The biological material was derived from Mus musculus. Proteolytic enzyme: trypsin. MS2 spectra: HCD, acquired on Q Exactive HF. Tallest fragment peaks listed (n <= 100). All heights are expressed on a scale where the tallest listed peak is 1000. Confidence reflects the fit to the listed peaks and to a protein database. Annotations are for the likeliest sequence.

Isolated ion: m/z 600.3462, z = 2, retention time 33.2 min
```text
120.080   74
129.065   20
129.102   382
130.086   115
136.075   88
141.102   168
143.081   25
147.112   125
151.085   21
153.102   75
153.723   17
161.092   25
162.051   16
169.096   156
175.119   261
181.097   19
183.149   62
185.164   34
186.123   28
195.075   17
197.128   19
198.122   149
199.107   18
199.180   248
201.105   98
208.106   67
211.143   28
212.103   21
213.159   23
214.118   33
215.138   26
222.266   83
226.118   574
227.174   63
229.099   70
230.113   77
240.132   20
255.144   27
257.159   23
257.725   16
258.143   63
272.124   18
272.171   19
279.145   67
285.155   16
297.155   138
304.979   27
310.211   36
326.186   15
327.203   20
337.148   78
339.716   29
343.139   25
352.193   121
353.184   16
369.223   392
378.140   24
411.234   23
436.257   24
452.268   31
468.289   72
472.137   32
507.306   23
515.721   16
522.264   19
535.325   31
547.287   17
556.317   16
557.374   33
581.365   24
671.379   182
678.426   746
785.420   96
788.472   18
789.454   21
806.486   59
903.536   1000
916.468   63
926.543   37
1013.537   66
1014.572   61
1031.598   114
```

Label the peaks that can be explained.
175.119 y1 +R, 272.171 y2 +P, 369.223 y3 +P, 468.289 y4 +V, 678.426 y6 +PI, 339.716 y6 2+, 806.486 y7 +Q, 903.536 y8 +P, 452.268 y8 2+, 1031.598 y9 +Q, 169.096 b2 +AP, 297.155 b3 +Q, 522.264 b5 +PQ, 255.144 y2-NH3, 352.193 y3-NH3, 789.454 y7-NH3, 1014.572 y9-NH3, 556.317 y10-NH3 2+, 151.085 b2-H2O, 279.145 b3-H2O, 141.102 a2, 183.149 internal-PI-CO, 185.164 internal-IV-CO, 197.128 internal-VP, 198.122 internal-PQ-CO, 211.143 internal-PI, 213.159 internal-IV, 226.118 internal-PQ, 310.211 internal-PIV, 436.257 internal-PQPI, 535.325 internal-PQPIV

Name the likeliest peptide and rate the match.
{"APQPQPIVPPR": "very strong"}